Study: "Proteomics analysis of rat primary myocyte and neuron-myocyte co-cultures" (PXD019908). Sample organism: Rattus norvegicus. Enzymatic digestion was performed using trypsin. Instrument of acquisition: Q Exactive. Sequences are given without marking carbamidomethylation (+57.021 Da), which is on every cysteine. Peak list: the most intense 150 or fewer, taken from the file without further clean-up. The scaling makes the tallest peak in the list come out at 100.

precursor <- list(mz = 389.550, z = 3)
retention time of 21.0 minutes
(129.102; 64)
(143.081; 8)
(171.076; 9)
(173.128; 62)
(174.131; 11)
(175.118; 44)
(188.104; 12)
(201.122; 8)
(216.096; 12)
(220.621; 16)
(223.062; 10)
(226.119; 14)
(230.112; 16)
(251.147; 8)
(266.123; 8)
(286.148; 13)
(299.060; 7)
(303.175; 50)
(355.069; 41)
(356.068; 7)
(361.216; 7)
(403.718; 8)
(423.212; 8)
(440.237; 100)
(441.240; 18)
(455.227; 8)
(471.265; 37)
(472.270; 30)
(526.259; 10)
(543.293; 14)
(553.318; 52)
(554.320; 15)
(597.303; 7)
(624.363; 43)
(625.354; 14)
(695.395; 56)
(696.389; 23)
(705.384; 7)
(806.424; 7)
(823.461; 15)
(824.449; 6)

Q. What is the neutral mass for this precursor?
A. M = (m/z − 1.00728) × 3 = 1165.628 Da.

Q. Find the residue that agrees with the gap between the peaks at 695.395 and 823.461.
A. Here the gap is 128.066, a match for glutamine (Q) with its residue mass of 128.059.

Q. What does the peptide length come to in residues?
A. 10 amino acid residues.

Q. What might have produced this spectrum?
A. KNTQAALHQR
Assignment confidence: high

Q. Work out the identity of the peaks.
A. 143.081 is int(AA) | 175.118 is y(1) | 188.104 is int(NT-CO) | 216.096 is int(NT) | 220.621 is y(3)²⁺ | 226.119 is b(2)-NH3 | 230.112 is int(TQ) | 266.123 is int(HQ) | 286.148 is y(2)-NH3 | 303.175 is y(2) | 403.718 is y(7)-NH3²⁺ | 423.212 is y(3)-NH3 | 440.237 is y(3) | 441.240 is y(3) isotope | 455.227 is b(4)-NH3 | 526.259 is b(5)-NH3 | 543.293 is b(5) | 553.318 is y(4) | 554.320 is y(4) isotope | 597.303 is b(6)-NH3 | 624.363 is y(5) | 695.395 is y(6) | 806.424 is y(7)-NH3 | 823.461 is y(7)

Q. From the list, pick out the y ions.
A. y1, y2, y3, y4, y5, y6 and y7.

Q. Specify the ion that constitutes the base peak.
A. That's y(3) at m/z 440.237, in other words the last 3 residues (HQR), charge 1+.

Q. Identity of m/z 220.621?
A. That's y(3)²⁺ at m/z 220.621, in other words the last 3 residues (HQR), charge 2+.